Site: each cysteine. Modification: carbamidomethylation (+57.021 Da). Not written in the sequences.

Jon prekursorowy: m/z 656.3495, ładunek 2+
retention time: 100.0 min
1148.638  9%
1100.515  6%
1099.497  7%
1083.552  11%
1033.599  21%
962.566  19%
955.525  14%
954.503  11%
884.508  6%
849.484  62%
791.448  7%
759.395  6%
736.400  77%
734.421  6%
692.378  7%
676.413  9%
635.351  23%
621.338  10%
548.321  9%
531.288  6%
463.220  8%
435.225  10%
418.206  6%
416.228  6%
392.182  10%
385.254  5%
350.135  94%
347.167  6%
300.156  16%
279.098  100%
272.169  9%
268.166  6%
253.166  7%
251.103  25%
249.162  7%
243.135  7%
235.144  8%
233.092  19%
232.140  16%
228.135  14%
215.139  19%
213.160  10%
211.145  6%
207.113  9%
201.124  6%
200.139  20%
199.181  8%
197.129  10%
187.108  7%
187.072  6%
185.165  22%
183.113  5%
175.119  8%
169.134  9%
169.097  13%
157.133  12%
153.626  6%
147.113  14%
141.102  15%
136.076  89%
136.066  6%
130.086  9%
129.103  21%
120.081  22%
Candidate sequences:
1. YDALITSYLRP	99%
Modified residues: none
Molecular formula: C61H94N14O18
Theoretical neutral mass: 1310.6871 Da
Error: -2.0 ppm
Share of listed intensity explained: 58%
Backbone bonds with an ion: 9 of 10
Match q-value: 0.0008
What each peak is: imm Y (136.076), internal-DA (187.072), internal-IT-H2O (197.129), internal-IT (215.139), a2 (251.103), y2 (272.169), b2 (279.098), internal-DAL (300.156), b3 (350.135), y3 (385.254), a4 (435.225), b4 (463.220), y4-NH3 (531.288), y4 (548.321), y5 (635.351), y6 (736.400), y7 (849.484), y8 (962.566), y9 (1033.599), y10 (1148.638)

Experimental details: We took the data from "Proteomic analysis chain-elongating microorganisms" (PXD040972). The sample: organism: Clostridium kluyveri-dominated enrichment culture; material: cell pellet; medium: mineral medium. The protein sample was treated with trypsin for digestion. Tandem mass spectra were obtained on Q Exactive by means of HCD fragmentation.